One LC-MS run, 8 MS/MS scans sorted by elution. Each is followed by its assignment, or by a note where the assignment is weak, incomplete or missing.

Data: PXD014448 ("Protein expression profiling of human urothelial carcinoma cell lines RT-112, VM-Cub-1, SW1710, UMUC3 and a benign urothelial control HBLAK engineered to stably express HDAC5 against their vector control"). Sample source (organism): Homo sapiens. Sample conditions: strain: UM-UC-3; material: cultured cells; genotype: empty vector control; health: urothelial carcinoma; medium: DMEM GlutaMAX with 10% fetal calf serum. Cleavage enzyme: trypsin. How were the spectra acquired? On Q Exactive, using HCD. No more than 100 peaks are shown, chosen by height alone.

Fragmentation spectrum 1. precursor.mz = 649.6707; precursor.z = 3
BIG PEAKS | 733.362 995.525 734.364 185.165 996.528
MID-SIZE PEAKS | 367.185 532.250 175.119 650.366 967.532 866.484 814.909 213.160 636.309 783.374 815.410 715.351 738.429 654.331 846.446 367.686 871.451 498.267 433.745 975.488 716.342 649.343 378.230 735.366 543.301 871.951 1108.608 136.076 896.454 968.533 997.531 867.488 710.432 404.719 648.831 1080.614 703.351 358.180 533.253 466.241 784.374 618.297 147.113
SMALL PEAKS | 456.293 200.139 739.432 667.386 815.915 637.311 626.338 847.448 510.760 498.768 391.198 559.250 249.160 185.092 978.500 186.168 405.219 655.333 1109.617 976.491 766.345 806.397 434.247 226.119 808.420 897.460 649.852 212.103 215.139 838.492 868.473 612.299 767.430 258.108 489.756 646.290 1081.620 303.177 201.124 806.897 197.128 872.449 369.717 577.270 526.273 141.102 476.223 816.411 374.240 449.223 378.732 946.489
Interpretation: none found

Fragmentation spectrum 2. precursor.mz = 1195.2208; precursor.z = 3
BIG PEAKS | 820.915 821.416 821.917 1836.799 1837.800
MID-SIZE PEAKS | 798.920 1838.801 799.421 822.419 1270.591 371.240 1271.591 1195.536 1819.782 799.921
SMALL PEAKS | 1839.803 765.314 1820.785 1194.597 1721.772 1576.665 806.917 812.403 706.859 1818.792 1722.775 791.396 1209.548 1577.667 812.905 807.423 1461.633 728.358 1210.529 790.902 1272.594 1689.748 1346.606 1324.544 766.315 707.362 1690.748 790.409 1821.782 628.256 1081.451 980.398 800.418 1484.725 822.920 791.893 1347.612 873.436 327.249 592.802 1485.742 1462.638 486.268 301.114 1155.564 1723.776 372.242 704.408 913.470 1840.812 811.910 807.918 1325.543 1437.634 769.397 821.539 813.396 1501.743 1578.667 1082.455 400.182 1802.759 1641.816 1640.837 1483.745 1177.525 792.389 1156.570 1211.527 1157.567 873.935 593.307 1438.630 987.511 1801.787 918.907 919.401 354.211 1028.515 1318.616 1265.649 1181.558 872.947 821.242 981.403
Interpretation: no confident match

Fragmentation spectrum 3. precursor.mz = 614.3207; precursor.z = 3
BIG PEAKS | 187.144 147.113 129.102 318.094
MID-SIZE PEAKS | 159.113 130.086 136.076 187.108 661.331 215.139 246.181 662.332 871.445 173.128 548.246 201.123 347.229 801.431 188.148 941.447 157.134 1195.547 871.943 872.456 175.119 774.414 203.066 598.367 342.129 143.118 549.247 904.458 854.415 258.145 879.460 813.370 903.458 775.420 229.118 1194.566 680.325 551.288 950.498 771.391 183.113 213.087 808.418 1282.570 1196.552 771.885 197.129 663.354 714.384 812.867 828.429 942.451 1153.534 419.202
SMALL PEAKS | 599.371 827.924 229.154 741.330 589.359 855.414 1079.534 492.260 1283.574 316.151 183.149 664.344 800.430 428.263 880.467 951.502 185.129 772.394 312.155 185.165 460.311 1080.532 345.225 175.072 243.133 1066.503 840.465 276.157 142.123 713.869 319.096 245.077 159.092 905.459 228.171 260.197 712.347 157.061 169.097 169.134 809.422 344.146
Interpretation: VSLDVNH(cam)FAPDELTVK
Certainty: 0.65
Ion assignments: 129.10 y1-H2O, 130.09 y1-NH3, 147.11 y1, 159.11 a2, 169.10 b2-H2O, 187.11 b2, 228.17 y2-H2O, 229.15 y2-NH3, 246.18 y2, 316.15 internal SLD, 342.13 internal PDE, 347.23 y3, 460.31 y4, 589.36 y5, 664.34 y11++, 713.87 y12++, 771.39 y13++, 771.89 y13++ 13C, 772.39 y13++ 13C2, 801.43 y7, 827.92 y14++, 828.43 y14++ 13C, 871.45 y15++, 871.94 y15++ 13C

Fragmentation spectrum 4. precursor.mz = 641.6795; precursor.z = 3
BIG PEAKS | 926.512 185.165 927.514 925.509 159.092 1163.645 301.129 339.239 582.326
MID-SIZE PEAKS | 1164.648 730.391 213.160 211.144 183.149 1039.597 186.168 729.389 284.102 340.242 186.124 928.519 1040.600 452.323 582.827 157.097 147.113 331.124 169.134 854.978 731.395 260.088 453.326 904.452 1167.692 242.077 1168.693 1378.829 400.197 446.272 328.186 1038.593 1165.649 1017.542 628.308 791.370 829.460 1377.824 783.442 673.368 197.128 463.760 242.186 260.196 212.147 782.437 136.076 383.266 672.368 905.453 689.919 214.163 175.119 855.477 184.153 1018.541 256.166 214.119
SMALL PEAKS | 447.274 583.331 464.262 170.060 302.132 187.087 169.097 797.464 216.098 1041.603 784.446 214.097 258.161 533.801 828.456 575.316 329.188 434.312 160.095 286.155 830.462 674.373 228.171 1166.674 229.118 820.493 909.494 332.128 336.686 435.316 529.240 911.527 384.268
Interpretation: no confident match

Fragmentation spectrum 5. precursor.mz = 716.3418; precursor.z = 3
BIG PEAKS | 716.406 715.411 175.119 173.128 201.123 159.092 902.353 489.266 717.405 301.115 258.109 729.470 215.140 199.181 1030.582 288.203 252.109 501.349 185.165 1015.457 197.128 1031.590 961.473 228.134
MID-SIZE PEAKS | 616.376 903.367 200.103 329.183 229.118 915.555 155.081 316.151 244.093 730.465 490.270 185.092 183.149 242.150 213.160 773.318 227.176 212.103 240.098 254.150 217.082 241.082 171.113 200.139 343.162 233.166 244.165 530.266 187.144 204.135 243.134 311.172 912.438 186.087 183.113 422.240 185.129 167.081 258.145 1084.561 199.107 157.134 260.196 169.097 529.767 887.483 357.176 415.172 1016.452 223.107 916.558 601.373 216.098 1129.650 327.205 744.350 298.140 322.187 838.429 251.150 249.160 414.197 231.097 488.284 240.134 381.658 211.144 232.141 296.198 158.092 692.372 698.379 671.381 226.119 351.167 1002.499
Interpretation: VQEC(cam)AVSWAGPPGDFGAEIR picked at isotope +1
Certainty: 0.90
Elemental formula: C94H140N26O30S
Calculated mass: 2144.9949 Da
Ion assignments: 158.09 y1-NH3, 159.09 imm W, 175.12 y1, 200.14 a2, 228.13 b2, 288.20 y2, 329.18 a3, 357.18 b3, 488.28 y4, 529.77 y10++, 530.27 y10++ 13C, 692.37 y6, 961.47 y9, 1015.46 y19-NH3++

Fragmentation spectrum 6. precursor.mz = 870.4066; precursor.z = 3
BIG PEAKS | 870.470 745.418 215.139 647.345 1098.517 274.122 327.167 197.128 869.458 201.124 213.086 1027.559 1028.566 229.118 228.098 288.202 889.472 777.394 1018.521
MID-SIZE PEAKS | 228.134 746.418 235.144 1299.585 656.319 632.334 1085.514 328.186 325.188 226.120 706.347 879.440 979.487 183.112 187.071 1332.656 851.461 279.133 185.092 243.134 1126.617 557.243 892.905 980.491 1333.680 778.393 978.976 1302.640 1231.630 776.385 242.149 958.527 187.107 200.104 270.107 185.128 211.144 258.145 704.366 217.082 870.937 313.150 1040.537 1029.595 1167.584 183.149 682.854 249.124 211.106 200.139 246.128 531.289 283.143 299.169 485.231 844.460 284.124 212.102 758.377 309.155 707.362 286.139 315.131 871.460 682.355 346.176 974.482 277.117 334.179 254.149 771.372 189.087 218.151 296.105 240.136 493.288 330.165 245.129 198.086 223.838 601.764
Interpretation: DTAEPKWDEEFEIELEGSQSLR picked at isotope +1
Certainty: 0.90
Elemental formula: C113H170N28O43
Calculated mass: 2607.1977 Da
Ion assignments: 189.09 a2, 217.08 b2, 270.11 b3-H2O, 288.20 y2, 313.15 b6-NH3++, 647.35 y6, 704.37 y12++, 758.38 y7-H2O, 776.39 y7, 777.39 y7 13C, 778.39 y7 13C2, 889.47 y8, 1018.52 y9
Another precursor seems to contribute: LNEDM(ox)AC(cam)SVAGITSDANVLTNELR/3 at m/z 870.41, with 228.13 b2, 531.29 y4, 632.33 y5, 745.42 y6, 958.53 y8, 1231.63 y11

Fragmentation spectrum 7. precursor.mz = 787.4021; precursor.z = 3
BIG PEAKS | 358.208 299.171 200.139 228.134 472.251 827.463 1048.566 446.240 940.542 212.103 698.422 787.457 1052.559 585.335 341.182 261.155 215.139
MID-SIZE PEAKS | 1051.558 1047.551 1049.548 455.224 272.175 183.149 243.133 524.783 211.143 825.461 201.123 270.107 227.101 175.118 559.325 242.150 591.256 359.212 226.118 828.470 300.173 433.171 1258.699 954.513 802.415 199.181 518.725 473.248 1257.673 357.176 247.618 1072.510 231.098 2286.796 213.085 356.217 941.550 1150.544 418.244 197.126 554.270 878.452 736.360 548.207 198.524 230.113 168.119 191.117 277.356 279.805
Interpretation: (cam)-GLAFIQDPDGYWIEILNPNK
Certainty: 0.75
Ion assignments: 200.14 a2, 212.10 internal NP, 213.09 internal DP, 215.14 internal IE-CO, 228.13 b2, 242.15 internal IQ, 243.13 internal IE, 261.16 y2, 270.11 internal PDG, 272.18 internal WI-CO, 299.17 b3, 300.17 internal WI, 341.18 y3-NH3, 356.22 internal IEI, 357.18 internal IQD, 358.21 y3, 359.21 y3 13C, 418.24 a4, 433.17 internal PDGY, 446.24 b4, 455.22 y4-NH3, 472.25 y4, 559.33 b5, 585.34 y5, 698.42 y6, 802.42 b7, 827.46 y7, 828.47 y7 13C, 940.54 y8, 941.55 y8 13C

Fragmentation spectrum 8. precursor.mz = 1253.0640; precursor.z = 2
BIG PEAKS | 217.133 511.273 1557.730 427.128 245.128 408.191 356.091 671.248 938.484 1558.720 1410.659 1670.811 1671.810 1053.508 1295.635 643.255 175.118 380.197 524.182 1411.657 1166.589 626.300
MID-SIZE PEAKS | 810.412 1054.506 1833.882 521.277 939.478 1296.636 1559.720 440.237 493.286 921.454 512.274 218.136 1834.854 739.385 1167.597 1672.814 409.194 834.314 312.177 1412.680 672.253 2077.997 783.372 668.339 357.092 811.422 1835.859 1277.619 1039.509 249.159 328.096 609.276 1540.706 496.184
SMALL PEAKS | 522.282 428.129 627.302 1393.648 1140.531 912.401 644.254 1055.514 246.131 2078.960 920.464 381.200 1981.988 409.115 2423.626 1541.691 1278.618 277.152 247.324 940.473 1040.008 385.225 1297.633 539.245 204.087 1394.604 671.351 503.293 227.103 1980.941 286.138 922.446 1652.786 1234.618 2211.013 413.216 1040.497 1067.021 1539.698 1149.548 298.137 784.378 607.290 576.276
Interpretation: LMMNDNDISSSTSRTMESESLR picked at isotope +1
Certainty: 0.60
Ion assignments: 175.12 y1, 217.13 a2, 218.14 a2 13C, 245.13 b2, 246.13 b2 13C, 834.31 b7, 1539.70 y14-H2O, 1540.71 y14-NH3, 1557.73 y14, 1558.72 y14 13C, 1559.72 y14 13C2, 1652.79 y15-H2O, 1670.81 y15, 1671.81 y15 13C, 1672.81 y15 13C2